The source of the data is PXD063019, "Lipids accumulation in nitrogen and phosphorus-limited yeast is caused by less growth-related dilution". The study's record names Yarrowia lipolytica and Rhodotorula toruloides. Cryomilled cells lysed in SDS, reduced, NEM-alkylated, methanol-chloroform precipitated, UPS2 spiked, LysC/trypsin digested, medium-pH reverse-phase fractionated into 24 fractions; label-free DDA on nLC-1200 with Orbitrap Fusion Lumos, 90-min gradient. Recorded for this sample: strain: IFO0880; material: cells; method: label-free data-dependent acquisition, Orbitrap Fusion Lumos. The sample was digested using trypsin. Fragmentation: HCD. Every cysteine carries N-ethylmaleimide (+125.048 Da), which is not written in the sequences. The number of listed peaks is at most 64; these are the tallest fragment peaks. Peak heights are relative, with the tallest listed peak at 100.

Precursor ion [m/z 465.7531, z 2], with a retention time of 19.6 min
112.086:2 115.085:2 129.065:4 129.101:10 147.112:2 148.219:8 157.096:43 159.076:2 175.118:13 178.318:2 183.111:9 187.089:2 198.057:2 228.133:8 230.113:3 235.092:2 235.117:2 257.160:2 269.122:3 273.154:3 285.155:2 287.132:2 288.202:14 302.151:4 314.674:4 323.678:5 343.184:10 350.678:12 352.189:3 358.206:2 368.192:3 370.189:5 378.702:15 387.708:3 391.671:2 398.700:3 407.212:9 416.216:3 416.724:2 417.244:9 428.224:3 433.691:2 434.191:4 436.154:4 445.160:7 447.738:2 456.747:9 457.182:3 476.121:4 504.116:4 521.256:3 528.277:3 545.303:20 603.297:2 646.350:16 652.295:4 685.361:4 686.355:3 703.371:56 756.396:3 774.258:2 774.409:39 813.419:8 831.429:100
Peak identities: 112.086 -> immonium R-NH3, 129.065 -> internal GA, 129.101 -> a2, 157.096 -> b2, 159.076 -> internal GT, 175.118 -> y1, 228.133 -> b3, 230.113 -> internal TQ, 257.160 -> a4, 269.122 -> internal GTQ-H2O, 273.154 -> y4++, 285.155 -> b4, 287.132 -> internal GTQ, 288.202 -> y2, 314.674 -> y5-H2O++, 323.678 -> y5++, 343.184 -> y6-H2O++, 352.189 -> y6++, 368.192 -> b5-H2O, 378.702 -> y7-H2O++, 387.708 -> y7++, 407.212 -> y8-H2O++, 416.216 -> y8++, 417.244 -> y3, 456.747 -> parent-H2O++, 528.277 -> y4-NH3, 545.303 -> y4, 646.350 -> y5, 685.361 -> y6-H2O, 703.371 -> y6, 774.409 -> y7, 813.419 -> y8-H2O, 831.429 -> y8
Candidate sequences:
1. VGAGTQEIR: 0.99
Modified residues: none
Precursor error: -1.5 ppm
Explained intensity: 79%
Bonds covered: 8 of 8
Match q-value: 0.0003
Measured neutral mass: 929.492 Da
Residues whose order the peaks leave open: none